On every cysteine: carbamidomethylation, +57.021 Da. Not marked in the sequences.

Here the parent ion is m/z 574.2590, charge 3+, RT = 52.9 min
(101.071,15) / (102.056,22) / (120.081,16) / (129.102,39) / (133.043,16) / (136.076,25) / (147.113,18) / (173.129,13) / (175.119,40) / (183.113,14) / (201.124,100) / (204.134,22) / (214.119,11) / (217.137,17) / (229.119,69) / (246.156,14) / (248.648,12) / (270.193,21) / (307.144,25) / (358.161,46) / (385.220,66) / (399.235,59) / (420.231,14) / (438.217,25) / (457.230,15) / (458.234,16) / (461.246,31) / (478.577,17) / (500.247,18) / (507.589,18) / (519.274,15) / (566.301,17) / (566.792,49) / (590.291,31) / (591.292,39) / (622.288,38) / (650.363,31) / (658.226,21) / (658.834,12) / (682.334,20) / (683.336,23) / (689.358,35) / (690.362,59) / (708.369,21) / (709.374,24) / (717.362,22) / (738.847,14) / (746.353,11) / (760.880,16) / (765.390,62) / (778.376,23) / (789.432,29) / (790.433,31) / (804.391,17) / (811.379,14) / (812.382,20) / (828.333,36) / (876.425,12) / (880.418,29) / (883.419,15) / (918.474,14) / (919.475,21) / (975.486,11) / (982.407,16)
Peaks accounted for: a(1) at 102.06, y(1)-H2O at 129.10, imm. C(cam) at 133.04, y(1) at 147.11, y(2) at 307.14, y(3) at 420.23, y(8)++ at 438.22, y(5) at 622.29, b(5)-H2O at 658.23, y(12)++ at 658.83, y(13)++ at 738.85, y(7) at 778.38, b(7)-H2O at 828.33, b(9)-H2O at 982.41
Best match: EDCDRLGPGVSDICK
ID confidence: 0.99
Next best: nothing close
Formula: C68H113N21O27S2
Calculated monoisotopic mass: 1719.7556 Da
Error: -0.3 ppm
Bond coverage: 8 of 14
Protein: Prosaposin (Psap, Q61207)
Species: Mus musculus
Order not fixed by the main ion series: E1-D2, D4-G7, G9-V10, S11-D12
Likely co-fragmented peptide: DLEVVEGSAAR, charge 2, m/z 573.29; its peaks: y(1) at 175.12, b(2) at 229.12, y(2) at 246.16, b(3) at 358.16, b(4) at 457.23, y(5) at 461.25, y(6) at 590.29, y(7) at 689.36

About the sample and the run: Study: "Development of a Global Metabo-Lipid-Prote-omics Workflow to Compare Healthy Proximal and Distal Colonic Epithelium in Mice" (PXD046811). Biological source: Mus musculus. Sample conditions: genotype: wild type; health: healthy. The peptides result from digestion with trypsin. For these measurements the instrument was Q Exactive HF-X and fragmentation was done by HCD.